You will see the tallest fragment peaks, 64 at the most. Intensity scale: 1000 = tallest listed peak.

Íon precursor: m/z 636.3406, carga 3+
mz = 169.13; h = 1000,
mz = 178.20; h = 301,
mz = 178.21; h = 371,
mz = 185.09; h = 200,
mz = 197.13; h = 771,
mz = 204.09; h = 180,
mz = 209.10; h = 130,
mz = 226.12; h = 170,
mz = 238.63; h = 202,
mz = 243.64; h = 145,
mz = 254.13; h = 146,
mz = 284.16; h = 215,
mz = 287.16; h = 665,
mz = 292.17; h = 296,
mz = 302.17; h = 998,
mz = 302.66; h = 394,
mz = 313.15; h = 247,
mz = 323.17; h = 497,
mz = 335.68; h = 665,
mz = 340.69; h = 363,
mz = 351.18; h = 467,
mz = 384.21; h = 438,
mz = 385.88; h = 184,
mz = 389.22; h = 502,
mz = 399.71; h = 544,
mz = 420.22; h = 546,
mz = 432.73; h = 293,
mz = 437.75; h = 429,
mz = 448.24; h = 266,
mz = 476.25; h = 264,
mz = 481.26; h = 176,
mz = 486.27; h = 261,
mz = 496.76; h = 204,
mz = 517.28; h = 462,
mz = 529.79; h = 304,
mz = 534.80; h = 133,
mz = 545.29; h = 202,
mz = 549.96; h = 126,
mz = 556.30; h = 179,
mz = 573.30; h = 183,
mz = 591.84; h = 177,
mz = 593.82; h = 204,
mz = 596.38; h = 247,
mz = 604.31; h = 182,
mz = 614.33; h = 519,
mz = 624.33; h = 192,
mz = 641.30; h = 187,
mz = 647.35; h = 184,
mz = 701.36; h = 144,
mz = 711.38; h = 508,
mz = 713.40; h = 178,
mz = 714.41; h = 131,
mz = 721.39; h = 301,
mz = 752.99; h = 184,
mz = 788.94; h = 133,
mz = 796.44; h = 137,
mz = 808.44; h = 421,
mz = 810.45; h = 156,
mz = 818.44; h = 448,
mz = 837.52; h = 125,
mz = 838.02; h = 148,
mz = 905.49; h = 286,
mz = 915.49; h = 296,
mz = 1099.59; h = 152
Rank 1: GAPSPPPPPPPPPPPPQPVS [high]
Precursor mass error: +0.6 ppm
Cleavages seen: 9 of 19
Protein: RING-type domain-containing protein (LOC112275122, A0A7I4CAZ9)
Position in protein: 694-713
Taxon: Physcomitrium patens
Measured neutral mass: 1906.000 Da
Identified fragments: [(302.17, "y3 +PVS"), (624.33, "y6 +PPQ"), (721.39, "y7 +P"), (818.44, "y8 +P"), (915.49, "y9 +P"), (226.12, "b3 +GAP"), (313.15, "b4 +S"), (604.31, "b7 +PPP"), (701.36, "b8 +P"), (284.16, "y3-H2O")]

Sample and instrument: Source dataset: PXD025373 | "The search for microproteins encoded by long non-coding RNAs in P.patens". Sampled organism(s): Physcomitrium patens. Experimental condition: material: gametophore; extract: endogenous peptides. No digest: the peptides were measured without adding a protease. Run on Q Exactive HF, fragmented with HCD.